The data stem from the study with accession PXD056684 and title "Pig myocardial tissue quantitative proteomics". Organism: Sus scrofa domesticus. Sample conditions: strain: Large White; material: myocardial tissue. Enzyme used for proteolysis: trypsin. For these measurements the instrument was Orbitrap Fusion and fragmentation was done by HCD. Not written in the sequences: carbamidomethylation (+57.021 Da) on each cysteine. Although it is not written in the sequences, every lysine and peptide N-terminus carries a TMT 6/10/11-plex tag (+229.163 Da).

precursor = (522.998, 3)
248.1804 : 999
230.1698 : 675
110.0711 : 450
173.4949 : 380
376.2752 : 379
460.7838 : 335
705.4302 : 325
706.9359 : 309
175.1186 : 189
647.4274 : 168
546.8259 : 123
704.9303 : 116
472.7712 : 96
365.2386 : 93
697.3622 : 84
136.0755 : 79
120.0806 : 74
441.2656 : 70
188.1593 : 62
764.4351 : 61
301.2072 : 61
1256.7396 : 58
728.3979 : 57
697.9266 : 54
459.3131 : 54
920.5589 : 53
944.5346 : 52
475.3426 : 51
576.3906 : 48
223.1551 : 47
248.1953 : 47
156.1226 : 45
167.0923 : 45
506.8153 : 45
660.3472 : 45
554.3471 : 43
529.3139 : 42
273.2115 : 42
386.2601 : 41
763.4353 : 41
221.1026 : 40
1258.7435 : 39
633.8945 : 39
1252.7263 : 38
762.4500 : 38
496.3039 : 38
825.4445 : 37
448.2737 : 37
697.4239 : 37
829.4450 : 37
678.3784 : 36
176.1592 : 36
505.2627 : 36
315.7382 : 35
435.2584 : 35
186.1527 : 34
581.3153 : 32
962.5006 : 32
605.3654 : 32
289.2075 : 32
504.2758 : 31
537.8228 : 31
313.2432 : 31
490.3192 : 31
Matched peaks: 376.28 y1 +K, 475.34 y2 +V, 576.39 y3 +T, 647.43 y4 +A, 762.45 y5 +D, 633.89 y7²⁺ +KF, 301.21 b1 +A, 920.56 b4 +KFD, 460.78 b4²⁺, 496.30 b5²⁺ +A, 546.83 b6²⁺ +T, 537.82 b6-H2O²⁺, 273.21 a1, 120.08 F immonium, 230.17 cleaved tag
Peptide call: AKFDATVK
How sure: 0.99
Also possible: n/a
Modified residues: only the fixed ones
Chemical formula: C64[13C]12H126N13[15N]3O18
Explained intensity: 31%
Bonds covered: 6 of 7
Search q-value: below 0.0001
Measured neutral mass: 1565.972 Da